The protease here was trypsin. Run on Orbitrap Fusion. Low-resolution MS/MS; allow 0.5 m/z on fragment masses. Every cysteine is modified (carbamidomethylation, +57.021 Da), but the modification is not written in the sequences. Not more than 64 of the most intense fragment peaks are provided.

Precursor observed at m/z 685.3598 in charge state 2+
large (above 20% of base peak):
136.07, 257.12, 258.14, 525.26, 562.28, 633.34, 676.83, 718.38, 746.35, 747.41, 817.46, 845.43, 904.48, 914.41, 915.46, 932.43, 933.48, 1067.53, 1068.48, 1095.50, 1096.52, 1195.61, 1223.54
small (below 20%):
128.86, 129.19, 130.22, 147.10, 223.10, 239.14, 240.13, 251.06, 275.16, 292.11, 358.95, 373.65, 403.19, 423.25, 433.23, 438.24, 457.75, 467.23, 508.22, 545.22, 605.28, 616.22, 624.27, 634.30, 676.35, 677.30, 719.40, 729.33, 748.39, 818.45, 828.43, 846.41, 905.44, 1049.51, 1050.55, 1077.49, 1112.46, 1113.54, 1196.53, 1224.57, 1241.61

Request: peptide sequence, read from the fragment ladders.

For the precursor at m/z 685.3598 in charge state 2+, the neutral mass is 1368.705 Da.

y ions: C-terminus first, starting mass water plus a proton (19.018):
y1 147.10: +128.08 = K/Q
y2 275.16: +128.06 = K/Q
y3 438.24: +163.08 = Y
y4 525.26: +87.02 = S
y5 624.27: +99.01 = V
From the last y ion up to MH+: 745.44 = a gap, not read here

b ladder (N-terminus first), start = proton (1.007):
b ion 433.23: +432.22 = a gap, not read here
b ion 562.28: +129.05 = E
b ion 633.34: +71.06 = A
b ion 746.35: +113.01 = L/I
b ion 845.43: +99.08 = V
b ion 932.43: +87.00 = S
b ion 1095.50: +163.07 = Y
b ion 1223.54: +128.04 = K/Q
Delta (MH+ - H2O - last b): 128.16 = K/Q

Reading, N- to C-terminus: [gap 432.22]EALVSY(K/Q)(K/Q) (unresolved stretches are given as masses). Leu and Ile weigh the same, so both are written L.

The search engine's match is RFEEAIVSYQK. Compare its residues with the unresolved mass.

RFE accounts for the 432.22 gap (calc. 432.212).
The whole peptide comes to 1368.704 Da, against 1368.705 measured.

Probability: 0.99
Annotation:
m/z 129.19: a1
m/z 136.07: imm. Y
m/z 147.10: y1
m/z 257.12: y2-H2O
m/z 258.14: y2-NH3
m/z 275.16: y2
m/z 373.65: b6++
m/z 423.25: b7++
m/z 433.23: b3
m/z 438.24: y3
m/z 508.22: y4-NH3
m/z 525.26: y4
m/z 545.22: b4-NH3
m/z 562.28: b4
m/z 605.28: a5
m/z 616.22: b5-NH3
m/z 624.27: y5
m/z 633.34: b5
m/z 634.30: b5 iso1
m/z 676.35: parent-H2O++
m/z 677.30: parent-NH3++
m/z 718.38: a6
m/z 729.33: b6-NH3
m/z 746.35: b6
m/z 747.41: b6 iso1
m/z 828.43: b7-NH3
m/z 845.43: b7
m/z 846.41: b7 iso1
m/z 904.48: a8
m/z 914.41: b8-H2O
m/z 932.43: b8
m/z 933.48: b8 iso1
m/z 1049.51: y9-NH3
m/z 1077.49: b9-H2O
m/z 1095.50: b9
m/z 1096.52: b9 iso1
m/z 1195.61: a10 or y10-H2O
m/z 1223.54: b10
m/z 1224.57: b10 iso1